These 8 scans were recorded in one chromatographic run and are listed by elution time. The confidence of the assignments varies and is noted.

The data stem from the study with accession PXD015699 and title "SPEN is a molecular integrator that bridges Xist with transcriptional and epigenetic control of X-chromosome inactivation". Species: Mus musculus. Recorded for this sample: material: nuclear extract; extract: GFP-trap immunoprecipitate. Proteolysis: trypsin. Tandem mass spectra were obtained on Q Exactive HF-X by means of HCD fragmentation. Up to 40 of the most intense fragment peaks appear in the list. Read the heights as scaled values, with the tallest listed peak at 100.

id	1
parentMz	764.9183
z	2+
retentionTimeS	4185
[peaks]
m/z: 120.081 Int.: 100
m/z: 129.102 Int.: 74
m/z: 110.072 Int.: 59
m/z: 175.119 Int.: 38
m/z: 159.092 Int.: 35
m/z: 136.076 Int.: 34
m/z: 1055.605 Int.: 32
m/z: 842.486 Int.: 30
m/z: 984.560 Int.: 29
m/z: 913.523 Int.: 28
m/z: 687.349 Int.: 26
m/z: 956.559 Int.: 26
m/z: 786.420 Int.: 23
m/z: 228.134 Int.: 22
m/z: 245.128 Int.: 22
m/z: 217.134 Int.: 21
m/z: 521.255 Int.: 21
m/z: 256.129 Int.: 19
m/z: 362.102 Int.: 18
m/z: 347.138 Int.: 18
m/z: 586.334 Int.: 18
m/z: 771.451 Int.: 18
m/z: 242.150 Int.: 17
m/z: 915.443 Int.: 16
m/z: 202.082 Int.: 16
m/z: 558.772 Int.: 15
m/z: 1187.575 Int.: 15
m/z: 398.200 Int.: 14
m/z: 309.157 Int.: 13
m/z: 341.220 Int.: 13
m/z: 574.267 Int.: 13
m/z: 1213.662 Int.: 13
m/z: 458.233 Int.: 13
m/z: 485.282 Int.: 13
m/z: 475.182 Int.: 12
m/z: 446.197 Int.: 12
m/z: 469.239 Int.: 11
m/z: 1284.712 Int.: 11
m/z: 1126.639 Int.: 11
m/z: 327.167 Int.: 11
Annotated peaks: {"y(1)": 175.119, "y(8)": 771.451, "y(9)": 842.486, "y(10)": 913.523, "y(11)": 984.560, "y(12)": 1055.605, "y(13)": 1126.639, "y(14)": 1213.662, "y(15)": 1284.712, "b(2)": 245.128, "b(8)": 687.349, "a(2)": 217.134, "internal PAS": 256.129, "internal PASA": 327.167, "internal PASAAA": 469.239, "imm(F)": 120.081}
What it could be: {"FPASAAAAAAAAAALQR": "confident, 99%"}
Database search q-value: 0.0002

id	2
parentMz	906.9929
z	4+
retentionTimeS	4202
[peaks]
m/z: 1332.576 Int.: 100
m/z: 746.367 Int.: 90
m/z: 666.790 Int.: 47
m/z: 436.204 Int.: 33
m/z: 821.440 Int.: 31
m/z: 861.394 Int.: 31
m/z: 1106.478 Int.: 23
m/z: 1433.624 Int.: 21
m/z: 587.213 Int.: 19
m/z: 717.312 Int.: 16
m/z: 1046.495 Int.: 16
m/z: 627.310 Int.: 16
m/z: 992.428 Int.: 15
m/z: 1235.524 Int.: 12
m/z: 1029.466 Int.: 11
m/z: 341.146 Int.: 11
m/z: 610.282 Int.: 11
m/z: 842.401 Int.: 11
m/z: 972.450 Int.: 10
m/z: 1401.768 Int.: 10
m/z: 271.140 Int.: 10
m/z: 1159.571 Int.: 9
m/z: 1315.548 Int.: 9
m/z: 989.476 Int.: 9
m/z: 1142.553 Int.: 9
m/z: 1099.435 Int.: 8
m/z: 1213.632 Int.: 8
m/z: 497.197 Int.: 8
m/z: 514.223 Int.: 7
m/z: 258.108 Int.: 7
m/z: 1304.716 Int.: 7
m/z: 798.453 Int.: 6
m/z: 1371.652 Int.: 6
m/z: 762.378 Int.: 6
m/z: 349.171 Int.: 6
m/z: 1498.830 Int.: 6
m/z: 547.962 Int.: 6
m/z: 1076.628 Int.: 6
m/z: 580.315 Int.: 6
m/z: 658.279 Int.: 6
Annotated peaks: {"y(9)": 1076.628, "y(11)": 1304.716, "y(12)": 1401.768, "y(13)": 1498.830, "b(16)²⁺": 821.440, "b(16)³⁺": 547.962, "b(17)³⁺": 580.315}
What it could be: {"VGVHLLEPATRDGAPQPPPPPPPPMPLQLEAHLR": "possible, 60%"}
Another precursor seems to contribute: AAQENLNTFGLQTPENMDPNVSDSK [z=3] - b(3) 271.140, y(3) 349.171, y(4) 436.204, b(5) 514.223, b(6) 627.310, y(7) 746.367, b(8) 842.401, y(8) 861.394, b(9) 989.476, b(10) 1046.495, y(10) 1106.478, b(11) 1159.571, y(11) 1235.524, y(12) 1332.576, y(13) 1433.624

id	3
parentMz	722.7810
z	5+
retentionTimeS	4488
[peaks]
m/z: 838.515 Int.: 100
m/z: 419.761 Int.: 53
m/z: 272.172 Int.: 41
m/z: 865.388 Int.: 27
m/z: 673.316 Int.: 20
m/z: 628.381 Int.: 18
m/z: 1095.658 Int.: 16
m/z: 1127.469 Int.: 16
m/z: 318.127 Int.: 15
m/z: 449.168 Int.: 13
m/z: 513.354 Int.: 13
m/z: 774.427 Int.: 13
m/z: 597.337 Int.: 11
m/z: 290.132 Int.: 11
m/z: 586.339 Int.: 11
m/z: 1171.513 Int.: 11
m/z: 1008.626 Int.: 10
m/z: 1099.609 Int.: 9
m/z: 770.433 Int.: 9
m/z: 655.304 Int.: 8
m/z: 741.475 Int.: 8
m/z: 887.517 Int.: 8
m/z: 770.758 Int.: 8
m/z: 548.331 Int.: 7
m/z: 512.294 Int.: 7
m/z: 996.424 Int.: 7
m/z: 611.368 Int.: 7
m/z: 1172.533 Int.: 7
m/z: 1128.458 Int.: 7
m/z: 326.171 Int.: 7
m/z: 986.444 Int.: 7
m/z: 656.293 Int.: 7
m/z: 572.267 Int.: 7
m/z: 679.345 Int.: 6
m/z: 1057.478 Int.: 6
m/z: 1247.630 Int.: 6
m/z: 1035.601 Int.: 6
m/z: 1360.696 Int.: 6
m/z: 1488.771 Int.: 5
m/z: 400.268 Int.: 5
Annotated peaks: {"y(2)": 272.172, "y(3)": 400.268, "y(4)": 513.354, "y(5)": 628.381, "y(6)": 741.475, "y(7)": 838.515, "y(7)²⁺": 419.761, "y(9)": 1008.626, "y(10)": 1095.658, "y(10)²⁺": 548.331, "y(19)²⁺": 1099.609, "b(5)": 572.267, "b(6)": 673.316, "b(9)": 986.444, "b(10)": 1057.478, "b(11)": 1171.513, "b(6)-H2O": 655.304, "b(6)-NH3": 656.293, "internal PLD": 326.171}
What it could be: {"AEKENTPSEANLQEEEVRTLFVSGLPLDIKPR": "probable, 90%"}
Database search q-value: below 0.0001

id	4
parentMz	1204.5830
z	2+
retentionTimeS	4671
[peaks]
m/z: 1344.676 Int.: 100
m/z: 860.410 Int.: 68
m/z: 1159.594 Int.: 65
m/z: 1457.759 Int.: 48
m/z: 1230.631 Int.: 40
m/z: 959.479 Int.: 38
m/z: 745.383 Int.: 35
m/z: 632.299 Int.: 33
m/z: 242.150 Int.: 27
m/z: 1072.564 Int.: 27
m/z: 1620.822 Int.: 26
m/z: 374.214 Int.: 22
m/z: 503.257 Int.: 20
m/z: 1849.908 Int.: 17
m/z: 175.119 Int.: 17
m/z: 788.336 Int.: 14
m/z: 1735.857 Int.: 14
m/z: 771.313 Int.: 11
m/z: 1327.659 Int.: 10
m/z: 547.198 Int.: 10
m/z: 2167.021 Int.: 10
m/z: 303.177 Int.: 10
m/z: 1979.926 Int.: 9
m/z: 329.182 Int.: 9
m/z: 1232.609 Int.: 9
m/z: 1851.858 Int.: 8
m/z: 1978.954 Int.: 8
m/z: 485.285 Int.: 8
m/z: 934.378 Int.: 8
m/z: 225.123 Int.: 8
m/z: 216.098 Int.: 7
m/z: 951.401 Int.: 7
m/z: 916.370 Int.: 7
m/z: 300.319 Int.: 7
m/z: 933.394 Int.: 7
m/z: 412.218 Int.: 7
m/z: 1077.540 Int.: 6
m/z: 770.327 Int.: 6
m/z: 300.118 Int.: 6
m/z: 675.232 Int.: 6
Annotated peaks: {"y(1)": 175.119, "y(2)": 303.177, "y(3)": 374.214, "y(4)": 503.257, "y(5)": 632.299, "y(6)": 745.383, "y(7)": 860.410, "y(8)": 959.479, "y(9)": 1072.564, "y(10)": 1159.594, "y(11)": 1230.631, "y(12)": 1344.676, "y(13)": 1457.759, "y(14)": 1620.822, "y(15)": 1735.857, "y(19)": 2167.021, "b(2)": 242.150, "b(3)": 329.182, "b(7)": 788.336, "b(8)": 951.401, "y(12)-NH3": 1327.659, "b(2)-NH3": 225.123, "b(4)-H2O": 412.218, "b(7)-H2O": 770.327, "b(7)-NH3": 771.313, "b(8)-H2O": 933.394, "b(8)-NH3": 934.378, "internal QS": 216.098}
What it could be: {"LQSTENDYINASLVDIEEAQR": "confident, 99%"}
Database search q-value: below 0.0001

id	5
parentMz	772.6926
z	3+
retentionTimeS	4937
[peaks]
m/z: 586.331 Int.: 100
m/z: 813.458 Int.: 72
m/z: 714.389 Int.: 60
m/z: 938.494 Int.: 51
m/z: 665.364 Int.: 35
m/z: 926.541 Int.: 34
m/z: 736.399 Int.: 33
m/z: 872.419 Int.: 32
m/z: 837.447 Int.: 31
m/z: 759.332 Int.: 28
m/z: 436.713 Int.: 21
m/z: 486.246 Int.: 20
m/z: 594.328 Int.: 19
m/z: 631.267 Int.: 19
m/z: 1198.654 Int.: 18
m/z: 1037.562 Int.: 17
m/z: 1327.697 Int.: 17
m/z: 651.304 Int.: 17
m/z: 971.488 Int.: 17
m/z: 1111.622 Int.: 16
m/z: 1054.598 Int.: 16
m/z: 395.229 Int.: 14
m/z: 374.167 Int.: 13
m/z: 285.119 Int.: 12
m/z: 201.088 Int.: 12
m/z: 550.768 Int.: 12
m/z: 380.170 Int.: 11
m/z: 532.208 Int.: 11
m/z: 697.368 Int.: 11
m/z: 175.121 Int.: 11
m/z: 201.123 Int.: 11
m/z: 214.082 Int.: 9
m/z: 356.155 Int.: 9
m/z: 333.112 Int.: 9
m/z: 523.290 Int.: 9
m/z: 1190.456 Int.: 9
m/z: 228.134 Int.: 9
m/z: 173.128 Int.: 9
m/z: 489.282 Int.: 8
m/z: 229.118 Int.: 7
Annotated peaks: {"y(3)": 395.229, "y(4)": 523.290, "y(5)": 594.328, "y(6)": 665.364, "y(7)": 736.399, "y(8)": 837.447, "y(9)": 938.494, "y(10)": 1037.562, "b(5)": 374.167, "b(3)-H2O": 214.082, "b(4)-H2O": 285.119, "b(5)-H2O": 356.155, "b(13)-H2O": 1190.456}
What it could be: {"SGSAASMAEEEASAVTTAAAQFTK": "probable, 90%"}
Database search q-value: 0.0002

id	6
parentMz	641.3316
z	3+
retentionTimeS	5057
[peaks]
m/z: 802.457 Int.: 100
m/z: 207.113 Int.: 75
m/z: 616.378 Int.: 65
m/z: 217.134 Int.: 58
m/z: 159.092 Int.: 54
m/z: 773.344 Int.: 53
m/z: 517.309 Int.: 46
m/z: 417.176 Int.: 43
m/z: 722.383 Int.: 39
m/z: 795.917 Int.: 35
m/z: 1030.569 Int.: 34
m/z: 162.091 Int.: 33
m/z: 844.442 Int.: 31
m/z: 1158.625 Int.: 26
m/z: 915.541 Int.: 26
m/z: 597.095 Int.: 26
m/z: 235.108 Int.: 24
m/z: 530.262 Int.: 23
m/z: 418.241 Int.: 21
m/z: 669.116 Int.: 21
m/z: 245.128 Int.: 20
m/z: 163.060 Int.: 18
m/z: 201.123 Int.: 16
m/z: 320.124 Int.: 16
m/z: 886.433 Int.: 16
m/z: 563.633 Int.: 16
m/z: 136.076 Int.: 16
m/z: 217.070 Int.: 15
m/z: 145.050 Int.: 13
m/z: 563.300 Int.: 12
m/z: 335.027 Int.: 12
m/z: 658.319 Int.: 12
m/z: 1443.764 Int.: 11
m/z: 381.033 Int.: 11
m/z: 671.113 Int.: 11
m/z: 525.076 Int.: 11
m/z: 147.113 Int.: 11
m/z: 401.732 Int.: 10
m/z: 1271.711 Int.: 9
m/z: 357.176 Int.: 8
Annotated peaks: {"y(1)": 147.113, "y(3)": 418.241, "y(4)": 517.309, "y(5)": 616.378, "y(6)": 802.457, "y(6)²⁺": 401.732, "y(7)": 915.541, "y(8)": 1030.569, "y(9)": 1158.625, "y(10)": 1271.711, "y(12)": 1443.764, "y(12)²⁺": 722.383, "y(13)²⁺": 795.917, "y(14)²⁺": 844.442, "y(14)³⁺": 563.300, "b(2)": 235.108, "a(2)": 207.113, "internal PF-CO": 217.134, "internal PF": 245.128, "internal FGD": 320.124, "internal DIQ": 357.176, "internal PFGD": 417.176, "internal PFGDI": 530.262, "internal PFGDIQ": 658.319, "imm(W)": 159.092, "y(14)³⁺ iso1": 563.633}
What it could be: {"FSPFGDIQDIWVVRDK": "confident, 99%"}
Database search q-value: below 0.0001

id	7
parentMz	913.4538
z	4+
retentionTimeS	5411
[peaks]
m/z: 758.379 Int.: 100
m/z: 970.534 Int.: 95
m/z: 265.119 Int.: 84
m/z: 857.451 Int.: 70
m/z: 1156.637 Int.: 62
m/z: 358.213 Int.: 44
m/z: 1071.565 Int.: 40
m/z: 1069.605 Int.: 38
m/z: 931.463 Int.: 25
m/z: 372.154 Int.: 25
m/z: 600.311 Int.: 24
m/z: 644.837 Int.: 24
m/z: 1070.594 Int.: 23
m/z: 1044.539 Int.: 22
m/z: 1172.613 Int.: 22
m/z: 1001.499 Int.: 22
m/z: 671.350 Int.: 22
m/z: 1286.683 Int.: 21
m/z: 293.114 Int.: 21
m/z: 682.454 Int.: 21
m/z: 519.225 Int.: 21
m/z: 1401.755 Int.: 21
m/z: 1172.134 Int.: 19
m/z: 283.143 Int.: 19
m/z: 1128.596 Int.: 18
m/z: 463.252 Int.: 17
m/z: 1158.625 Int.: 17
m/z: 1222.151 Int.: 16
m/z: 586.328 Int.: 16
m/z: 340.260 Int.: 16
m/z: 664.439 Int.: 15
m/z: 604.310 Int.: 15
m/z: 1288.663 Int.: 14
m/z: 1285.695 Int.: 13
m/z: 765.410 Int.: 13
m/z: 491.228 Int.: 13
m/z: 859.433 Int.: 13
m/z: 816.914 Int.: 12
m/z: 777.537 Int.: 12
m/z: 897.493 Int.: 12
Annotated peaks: {"y(5)": 463.252, "y(6)": 600.311, "y(7)": 671.350, "y(8)": 758.379, "y(9)": 857.451, "y(10)": 970.534, "y(11)": 1069.605, "y(12)": 1156.637, "b(2)": 293.114, "b(3)-H2O": 372.154, "b(4)-H2O": 519.225, "b(8)-H2O": 931.463, "a(2)": 265.119, "internal PFI": 358.213, "internal PFILD": 586.328}
What it could be: {"EYPFILDAFQREAIQCVDNNQSVLVSAHTSAGK": "probable, 90%"}
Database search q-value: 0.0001

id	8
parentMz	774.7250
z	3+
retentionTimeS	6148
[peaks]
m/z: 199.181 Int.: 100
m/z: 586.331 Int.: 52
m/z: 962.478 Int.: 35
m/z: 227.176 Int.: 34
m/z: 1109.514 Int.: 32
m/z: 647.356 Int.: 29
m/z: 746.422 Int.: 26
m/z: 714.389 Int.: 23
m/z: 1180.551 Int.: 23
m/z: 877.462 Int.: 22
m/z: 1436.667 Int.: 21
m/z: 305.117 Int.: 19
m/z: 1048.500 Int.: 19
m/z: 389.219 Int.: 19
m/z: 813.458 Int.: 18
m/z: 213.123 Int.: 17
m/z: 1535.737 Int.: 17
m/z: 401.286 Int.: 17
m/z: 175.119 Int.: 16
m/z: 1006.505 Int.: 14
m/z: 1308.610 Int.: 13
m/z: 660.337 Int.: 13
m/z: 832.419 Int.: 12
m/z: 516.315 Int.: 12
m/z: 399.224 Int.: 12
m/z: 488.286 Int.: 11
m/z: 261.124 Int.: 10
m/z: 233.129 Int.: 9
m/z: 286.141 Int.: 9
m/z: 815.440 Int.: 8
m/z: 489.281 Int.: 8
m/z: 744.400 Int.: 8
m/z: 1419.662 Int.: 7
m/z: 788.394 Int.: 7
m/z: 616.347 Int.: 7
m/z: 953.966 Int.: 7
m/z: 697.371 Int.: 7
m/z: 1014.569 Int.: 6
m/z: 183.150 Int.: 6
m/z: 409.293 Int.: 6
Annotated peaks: {"y(1)": 175.119, "y(3)": 401.286, "y(4)": 516.315, "y(5)": 647.356, "y(6)": 746.422, "y(7)": 877.462, "y(8)": 1006.505, "y(9)": 1109.514, "y(10)": 1180.551, "y(11)": 1308.610, "y(12)": 1436.667, "y(13)": 1535.737, "y(14)²⁺": 832.419, "y(16)²⁺": 962.478, "y(18)²⁺": 1048.500, "b(2)": 227.176, "b(4)": 399.224, "b(9)": 1014.569, "y(16)-NH3²⁺": 953.966, "a(2)": 199.181, "internal PY-CO": 233.129, "internal PY": 261.124, "internal IGD": 286.141, "internal PYK": 389.219, "internal PYKV": 488.286, "internal PYKVQ": 616.347, "internal PYKVQQ": 744.400}
What it could be: {"IIGDPYKVQQACEMVMDILR": "confident, 99%"}
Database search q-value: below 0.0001